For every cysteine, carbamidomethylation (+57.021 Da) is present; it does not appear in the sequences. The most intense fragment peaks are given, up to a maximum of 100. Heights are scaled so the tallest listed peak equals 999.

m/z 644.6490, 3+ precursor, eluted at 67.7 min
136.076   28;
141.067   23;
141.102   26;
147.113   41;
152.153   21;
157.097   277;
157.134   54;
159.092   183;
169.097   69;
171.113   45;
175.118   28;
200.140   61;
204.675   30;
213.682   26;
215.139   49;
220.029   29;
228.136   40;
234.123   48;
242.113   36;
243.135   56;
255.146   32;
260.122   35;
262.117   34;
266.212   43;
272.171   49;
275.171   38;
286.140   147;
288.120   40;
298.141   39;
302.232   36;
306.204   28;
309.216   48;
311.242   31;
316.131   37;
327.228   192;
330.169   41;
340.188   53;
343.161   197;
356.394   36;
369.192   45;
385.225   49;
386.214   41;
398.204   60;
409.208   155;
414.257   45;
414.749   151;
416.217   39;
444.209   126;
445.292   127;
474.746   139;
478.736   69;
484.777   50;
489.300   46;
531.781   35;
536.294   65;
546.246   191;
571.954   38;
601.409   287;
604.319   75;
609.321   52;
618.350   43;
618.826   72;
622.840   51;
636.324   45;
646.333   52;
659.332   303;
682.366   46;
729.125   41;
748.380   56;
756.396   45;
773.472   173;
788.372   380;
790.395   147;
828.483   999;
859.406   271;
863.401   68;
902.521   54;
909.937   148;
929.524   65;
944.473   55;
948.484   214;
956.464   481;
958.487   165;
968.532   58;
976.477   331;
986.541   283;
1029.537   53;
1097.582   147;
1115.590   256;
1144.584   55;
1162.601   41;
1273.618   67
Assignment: LGNYRWWPAEICNPR
Conf.: 0.99
PTMs: only the fixed ones | Calculated monoisotopic mass: 1930.9261 Da | Precursor neutral mass: 1930.925 Da | Residues the ladder does not order: N3-R5
Assigned peaks: 956.46 y8; 788.37 y6; 976.48 b7; 659.33 y5; 859.41 y7; 948.48 a7; 546.25 y4; 159.09 immonium W; 958.49 b7-H2O; 909.94 y14^2+; 790.40 b6; 604.32 b5; 478.74 y8^2+; 1273.62 b10; 1144.58 b9; 272.17 y2; 171.11 b2; 369.19 y3-NH3; 386.21 y3; 330.17 y5^2+; 298.14 int. PAE; 255.15 y2-NH3; 175.12 y1; 136.08 immonium Y

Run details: The sample comes from Homo sapiens. Protein cleavage by trypsin. Fragmentation by HCD.